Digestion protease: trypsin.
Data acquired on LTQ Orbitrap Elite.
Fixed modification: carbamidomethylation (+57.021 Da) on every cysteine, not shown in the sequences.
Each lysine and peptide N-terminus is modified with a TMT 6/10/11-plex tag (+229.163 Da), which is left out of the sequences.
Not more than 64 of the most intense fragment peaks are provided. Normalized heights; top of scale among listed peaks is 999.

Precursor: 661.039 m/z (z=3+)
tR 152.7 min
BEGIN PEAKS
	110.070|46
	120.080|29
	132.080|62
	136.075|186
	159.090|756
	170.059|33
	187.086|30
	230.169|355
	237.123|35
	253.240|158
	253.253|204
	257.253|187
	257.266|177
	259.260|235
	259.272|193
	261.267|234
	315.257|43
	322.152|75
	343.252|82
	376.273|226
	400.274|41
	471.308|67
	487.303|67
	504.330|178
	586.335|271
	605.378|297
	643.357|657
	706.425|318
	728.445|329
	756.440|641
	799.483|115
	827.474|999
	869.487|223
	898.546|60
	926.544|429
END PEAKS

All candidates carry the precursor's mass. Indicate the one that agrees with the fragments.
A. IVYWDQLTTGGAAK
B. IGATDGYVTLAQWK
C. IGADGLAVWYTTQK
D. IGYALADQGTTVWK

Option C. Match counts for b and y ions: 3 for A, 4 for B, 13 for C and 3 for D.

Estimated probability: 99%
Annotated peaks: y1 376.273, y2 504.330, y3 605.378, y4 706.425, y5 869.487, b1 343.252, b2 400.274, b3 471.308, b4 586.335, b5 643.357, b6 756.440, b7 827.474, b8 926.544, y2-NH3 487.303, a1 315.257, a6 728.445, a7 799.483, a8 898.546, imm(Y) 136.075, imm(W) 159.090, cleaved tag 230.169